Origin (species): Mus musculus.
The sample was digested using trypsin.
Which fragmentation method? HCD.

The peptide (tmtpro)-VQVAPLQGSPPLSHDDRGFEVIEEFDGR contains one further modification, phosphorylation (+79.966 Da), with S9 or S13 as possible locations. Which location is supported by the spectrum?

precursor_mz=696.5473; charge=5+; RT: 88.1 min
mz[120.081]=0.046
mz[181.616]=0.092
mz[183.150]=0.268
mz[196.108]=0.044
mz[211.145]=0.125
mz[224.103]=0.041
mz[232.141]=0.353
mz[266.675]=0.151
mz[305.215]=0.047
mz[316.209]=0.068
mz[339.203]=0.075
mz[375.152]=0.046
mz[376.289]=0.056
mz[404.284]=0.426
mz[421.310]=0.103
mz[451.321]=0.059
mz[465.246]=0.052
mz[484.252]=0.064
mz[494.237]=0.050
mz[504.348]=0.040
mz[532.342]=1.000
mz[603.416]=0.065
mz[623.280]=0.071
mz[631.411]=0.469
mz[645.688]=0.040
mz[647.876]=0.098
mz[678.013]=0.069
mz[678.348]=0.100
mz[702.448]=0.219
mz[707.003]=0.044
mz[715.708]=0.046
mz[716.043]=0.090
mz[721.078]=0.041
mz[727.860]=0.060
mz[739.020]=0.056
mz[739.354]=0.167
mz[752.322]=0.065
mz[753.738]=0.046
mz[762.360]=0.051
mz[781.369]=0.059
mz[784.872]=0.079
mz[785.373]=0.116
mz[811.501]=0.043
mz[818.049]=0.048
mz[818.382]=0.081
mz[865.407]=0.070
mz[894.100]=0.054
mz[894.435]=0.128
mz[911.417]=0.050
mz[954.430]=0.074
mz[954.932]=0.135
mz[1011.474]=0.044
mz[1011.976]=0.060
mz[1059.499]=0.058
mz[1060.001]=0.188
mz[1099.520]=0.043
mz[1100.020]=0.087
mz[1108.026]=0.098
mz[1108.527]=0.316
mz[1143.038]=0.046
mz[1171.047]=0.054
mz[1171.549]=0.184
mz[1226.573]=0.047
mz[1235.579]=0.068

The signal assigned to y16^2+ at 954.430, y18^2+ at 1059.499 and y19^2+ at 1108.026 is compatible with S9 and not with S13. It is on S9, making the peptide (tmtpro)-VQVAPLQGS(ph)PPLSHDDRGFEVIEEFDGR.

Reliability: near certain, 99%
Annotated peaks: 120.081 -> F immonium | 183.150 -> int PL-CO | 211.145 -> int PL | 232.141 -> y2 | 305.215 -> whole tag | 339.203 -> int PLQ | 376.289 -> a1 | 404.284 -> b1 | 494.237 -> y4 | 504.348 -> a2 | 532.342 -> b2 | 603.416 -> a3 | 623.280 -> y5 | 631.411 -> b3 | 702.448 -> b4 | 739.020 -> y19^3+ | 752.322 -> y6 | 784.872 -> y13^2+ | 785.373 -> y13^2+ isotope | 865.407 -> y7 | 954.430 -> y16^2+ | 954.932 -> y16^2+ isotope | 1059.499 -> y18^2+ | 1099.520 -> y19-NH3^2+ | 1100.020 -> y19-NH3^2+ isotope | 1108.026 -> y19^2+ | 1171.047 -> y21-H3PO4^2+